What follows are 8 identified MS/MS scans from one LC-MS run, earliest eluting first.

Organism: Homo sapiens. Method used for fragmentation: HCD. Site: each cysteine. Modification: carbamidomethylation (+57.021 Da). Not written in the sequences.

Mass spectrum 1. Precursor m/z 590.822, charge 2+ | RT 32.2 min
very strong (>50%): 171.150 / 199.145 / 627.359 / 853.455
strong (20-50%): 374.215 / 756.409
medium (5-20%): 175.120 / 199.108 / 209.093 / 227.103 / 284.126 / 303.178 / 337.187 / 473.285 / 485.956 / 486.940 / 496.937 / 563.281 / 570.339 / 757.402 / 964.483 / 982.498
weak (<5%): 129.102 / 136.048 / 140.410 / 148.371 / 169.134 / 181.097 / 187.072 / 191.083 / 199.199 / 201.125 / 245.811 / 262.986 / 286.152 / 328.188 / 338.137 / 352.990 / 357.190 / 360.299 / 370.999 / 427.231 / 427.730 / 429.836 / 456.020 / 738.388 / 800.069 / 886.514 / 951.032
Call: VVEPEGPVAQR, probability 99%
Fragment matches: 853.455 = y8, 171.150 = a2, 627.359 = y6, 199.145 = b2, 374.215 = y3, 756.409 = y7, 982.498 = y9, 570.339 = y5, 227.103 = internal-EP, 209.093 = internal-EP-H2O, 303.178 = y2, 964.483 = y9-H2O, 199.108 = internal-EP-CO, 284.126 = internal-PEG, 175.120 = y1, 473.285 = y4, 738.388 = y7-H2O, 328.188 = b3, 357.190 = y3-NH3, 427.231 = y8++, 187.072 = internal-EG, 286.152 = y2-NH3

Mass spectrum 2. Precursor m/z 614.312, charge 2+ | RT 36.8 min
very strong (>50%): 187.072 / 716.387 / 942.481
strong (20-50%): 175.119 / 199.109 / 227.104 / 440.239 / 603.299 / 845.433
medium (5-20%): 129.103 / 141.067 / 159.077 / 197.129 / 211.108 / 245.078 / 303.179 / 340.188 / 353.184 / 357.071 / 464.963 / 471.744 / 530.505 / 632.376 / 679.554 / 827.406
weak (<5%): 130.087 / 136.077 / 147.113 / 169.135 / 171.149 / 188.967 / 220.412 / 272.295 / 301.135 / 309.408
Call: GEVPELYHQR, probability 99%
Fragment matches: 942.481 = y7, 716.387 = y5, 187.072 = b2, 440.239 = y3, 603.299 = y4, 227.104 = internal-PE, 845.433 = y6, 199.109 = internal-PE-CO, 175.119 = y1, 303.179 = y2, 197.129 = internal-VP, 471.744 = y7++, 340.188 = internal-PEL, 159.077 = a2, 136.077 = imm(Y), 169.135 = internal-VP-CO

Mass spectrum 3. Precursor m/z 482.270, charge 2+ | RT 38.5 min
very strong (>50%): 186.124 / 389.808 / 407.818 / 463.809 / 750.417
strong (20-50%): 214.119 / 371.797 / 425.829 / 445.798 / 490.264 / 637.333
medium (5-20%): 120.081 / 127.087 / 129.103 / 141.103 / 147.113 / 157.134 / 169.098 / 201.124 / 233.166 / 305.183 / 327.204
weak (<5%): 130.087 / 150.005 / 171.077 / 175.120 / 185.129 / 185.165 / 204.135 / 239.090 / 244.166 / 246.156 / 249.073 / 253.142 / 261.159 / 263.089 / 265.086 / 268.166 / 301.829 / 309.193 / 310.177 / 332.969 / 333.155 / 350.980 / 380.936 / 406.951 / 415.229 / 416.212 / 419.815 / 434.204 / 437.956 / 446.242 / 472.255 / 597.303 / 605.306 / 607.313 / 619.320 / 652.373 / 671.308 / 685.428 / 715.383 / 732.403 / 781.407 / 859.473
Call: NVIFGQTGK, probability 99%
Fragment matches: 186.124 = a2, 750.417 = y7, 637.333 = y6, 214.119 = b2, 490.264 = y5, 305.183 = y3, 129.103 = y1-H2O, 327.204 = b3, 120.081 = imm(F), 147.113 = y1, 233.166 = internal-IF-CO, 732.403 = y7-H2O, 333.155 = internal-FGQ, 204.135 = y2, 261.159 = internal-IF, 619.320 = y6-H2O, 130.087 = y1-NH3, 416.212 = y4-NH3, 434.204 = internal-FGQT, 472.255 = y5-H2O, 310.177 = b3-NH3, 309.193 = b3-H2O, 446.242 = internal-IFGQ, 415.229 = y4-H2O

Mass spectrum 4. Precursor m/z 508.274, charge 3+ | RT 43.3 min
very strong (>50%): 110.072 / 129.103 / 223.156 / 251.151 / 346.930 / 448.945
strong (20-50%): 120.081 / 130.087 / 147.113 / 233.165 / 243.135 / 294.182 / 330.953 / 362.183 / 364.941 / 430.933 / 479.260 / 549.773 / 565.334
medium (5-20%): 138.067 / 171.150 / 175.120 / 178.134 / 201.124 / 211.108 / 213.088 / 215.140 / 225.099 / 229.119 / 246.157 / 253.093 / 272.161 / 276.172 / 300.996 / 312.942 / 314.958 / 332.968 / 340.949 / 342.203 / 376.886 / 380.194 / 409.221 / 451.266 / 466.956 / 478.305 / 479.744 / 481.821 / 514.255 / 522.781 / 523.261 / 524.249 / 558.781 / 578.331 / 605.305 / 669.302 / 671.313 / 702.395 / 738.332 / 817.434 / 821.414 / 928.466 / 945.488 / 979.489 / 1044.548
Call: HIEVVQDHSALFK, probability 99%
Fragment matches: 110.072 = imm(H), 223.156 = a2, 251.151 = b2, 129.103 = y1-H2O, 120.081 = imm(F), 479.260 = b4, 147.113 = y1, 130.087 = y1-NH3, 294.182 = y2, 565.334 = y5, 243.135 = internal-IE, 549.773 = b10-H2O++, 362.183 = b3-H2O, 821.414 = b7, 201.124 = internal-EV-CO, 523.261 = b9++, 578.331 = b5, 817.434 = y7, 380.194 = b3, 558.781 = b10++, 514.255 = b9-H2O++, 229.119 = internal-EV, 702.395 = y6, 215.140 = internal-IE-CO, 1044.548 = y9, 225.099 = internal-HS, 342.203 = internal-IEV, 253.093 = internal-DH, 945.488 = y8, 928.466 = y8-NH3, 522.781 = y9++, 409.221 = y7++, 272.161 = internal-SAL, 478.305 = y4, 211.108 = internal-EV-H2O, 276.172 = y2-H2O, 479.744 = b8++, 451.266 = a4

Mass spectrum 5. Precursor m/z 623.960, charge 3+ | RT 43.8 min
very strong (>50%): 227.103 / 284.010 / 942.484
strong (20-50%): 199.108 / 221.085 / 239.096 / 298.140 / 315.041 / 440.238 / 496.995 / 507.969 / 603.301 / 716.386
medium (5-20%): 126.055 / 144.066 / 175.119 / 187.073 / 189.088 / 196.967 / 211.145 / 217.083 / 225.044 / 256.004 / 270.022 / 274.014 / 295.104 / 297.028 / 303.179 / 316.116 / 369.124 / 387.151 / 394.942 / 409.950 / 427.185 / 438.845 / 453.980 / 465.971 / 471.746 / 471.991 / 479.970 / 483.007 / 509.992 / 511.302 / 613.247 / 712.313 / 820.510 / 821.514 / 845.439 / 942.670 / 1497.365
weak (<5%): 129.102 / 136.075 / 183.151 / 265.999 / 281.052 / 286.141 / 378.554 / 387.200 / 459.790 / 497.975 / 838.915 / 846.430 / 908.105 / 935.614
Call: DTPEAEGEVPELYHQR, probability 99%
Fragment matches: 942.484 = y7, 716.386 = y5, 603.301 = y4, 440.238 = y3, 298.140 = internal-PEA, 189.088 = a2, 175.119 = y1, 427.185 = internal-PEAE, 471.746 = y7++, 613.247 = internal-PEAEGE, 387.151 = internal-EAEG, 217.083 = b2, 316.116 = internal-EGE, 303.179 = y2, 286.141 = a3, 136.075 = imm(Y)

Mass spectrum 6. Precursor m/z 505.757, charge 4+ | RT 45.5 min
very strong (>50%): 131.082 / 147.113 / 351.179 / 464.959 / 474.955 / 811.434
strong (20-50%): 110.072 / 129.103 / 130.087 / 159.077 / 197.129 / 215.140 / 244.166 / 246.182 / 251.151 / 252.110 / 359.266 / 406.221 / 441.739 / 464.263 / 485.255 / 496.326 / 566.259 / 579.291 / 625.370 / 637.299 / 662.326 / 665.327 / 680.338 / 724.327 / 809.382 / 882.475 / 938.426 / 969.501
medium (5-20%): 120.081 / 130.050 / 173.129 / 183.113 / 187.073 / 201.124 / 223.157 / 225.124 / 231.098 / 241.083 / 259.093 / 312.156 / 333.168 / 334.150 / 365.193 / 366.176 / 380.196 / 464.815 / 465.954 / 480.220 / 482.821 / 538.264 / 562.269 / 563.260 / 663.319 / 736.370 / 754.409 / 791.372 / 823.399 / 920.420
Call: VNHIDTEELSAGEEHLVK, probability 99%
Fragment matches: 811.434 = y7, 131.082 = internal-SA-CO, 147.113 = y1, 351.179 = b3, 129.103 = y1-H2O, 406.221 = y7++, 938.426 = b8, 130.087 = y1-NH3, 625.370 = y5, 159.077 = internal-SA, 496.326 = y4, 579.291 = b5, 110.072 = imm(H), 485.255 = y9++, 246.182 = y2, 882.475 = y8, 969.501 = y9, 359.266 = y3, 441.739 = y8++, 464.263 = b4, 809.382 = b7, 680.338 = b6, 662.326 = b6-H2O, 251.151 = internal-HI, 252.110 = internal-NH, 480.220 = internal-NHID, 173.129 = internal-LS-CO, 201.124 = internal-LS, 187.073 = internal-GE, 754.409 = y6, 365.193 = internal-NHI, 183.113 = internal-LS-H2O, 791.372 = b7-H2O, 380.196 = internal-EHL, 241.083 = internal-EE-H2O, 366.176 = internal-HID, 231.098 = internal-TE, 663.319 = b6-NH3, 562.269 = b5-NH3, 334.150 = b3-NH3, 223.157 = internal-HI-CO, 333.168 = b3-H2O, 259.093 = internal-EE, 920.420 = b8-H2O

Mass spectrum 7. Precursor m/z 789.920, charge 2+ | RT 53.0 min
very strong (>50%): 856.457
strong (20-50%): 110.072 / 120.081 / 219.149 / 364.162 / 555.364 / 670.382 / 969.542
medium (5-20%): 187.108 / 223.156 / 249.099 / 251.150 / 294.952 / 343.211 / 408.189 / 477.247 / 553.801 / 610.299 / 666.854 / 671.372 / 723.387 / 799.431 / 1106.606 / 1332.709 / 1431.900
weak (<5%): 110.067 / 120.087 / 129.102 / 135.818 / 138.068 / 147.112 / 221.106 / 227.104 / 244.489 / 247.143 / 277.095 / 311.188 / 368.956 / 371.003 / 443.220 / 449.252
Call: VFPEHIGEDVLRPA, probability 99%
Fragment matches: 856.457 = y8, 969.542 = y9, 110.072 = imm(H), 364.162 = internal-PEH, 555.364 = y5, 120.081 = imm(F), 219.149 = a2, 670.382 = y6, 1106.606 = y10, 477.247 = internal-PEHI, 1332.709 = y12, 251.150 = internal-HI, 223.156 = internal-HI-CO, 666.854 = y12++, 799.431 = y7, 187.108 = y2, 343.211 = y3, 610.299 = b5, 723.387 = b6, 553.801 = y10++, 227.104 = internal-PE, 247.143 = b2

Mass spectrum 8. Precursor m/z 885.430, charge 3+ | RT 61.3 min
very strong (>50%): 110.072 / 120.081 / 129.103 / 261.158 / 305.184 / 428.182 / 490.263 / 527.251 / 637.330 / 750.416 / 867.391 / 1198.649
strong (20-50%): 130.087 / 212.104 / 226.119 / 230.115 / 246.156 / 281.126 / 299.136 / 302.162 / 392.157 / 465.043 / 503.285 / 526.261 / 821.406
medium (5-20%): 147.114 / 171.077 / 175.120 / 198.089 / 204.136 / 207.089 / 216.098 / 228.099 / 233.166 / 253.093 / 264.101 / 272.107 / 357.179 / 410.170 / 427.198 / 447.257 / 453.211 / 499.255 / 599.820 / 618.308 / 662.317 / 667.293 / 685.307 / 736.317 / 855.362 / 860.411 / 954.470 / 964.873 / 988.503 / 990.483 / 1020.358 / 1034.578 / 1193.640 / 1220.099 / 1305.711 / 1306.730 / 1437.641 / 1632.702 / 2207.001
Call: KLCFM[+15.9949]EARHCLSAANVIFGQTGK, probability 90%
Fragment matches: 637.330 = y6, 129.103 = y1-H2O, 490.263 = y5, 305.184 = y3, 120.081 = imm(F), 110.072 = imm(H), 750.416 = y7, 230.115 = internal-SAA, 130.087 = y1-NH3, 212.104 = internal-SAA-H2O, 1034.578 = y10, 147.114 = y1, 1305.711 = y13, 204.136 = y2
Further peaks fit a co-eluting peptide: QSTQVMAASMSAFDPLKNQDEINK, charge 3, m/z 885.09; its peaks: 216.098 = b2, 261.158 = y2, 503.285 = y4, 618.308 = y5, 860.411 = y7, 988.503 = y8, 1198.649 = y10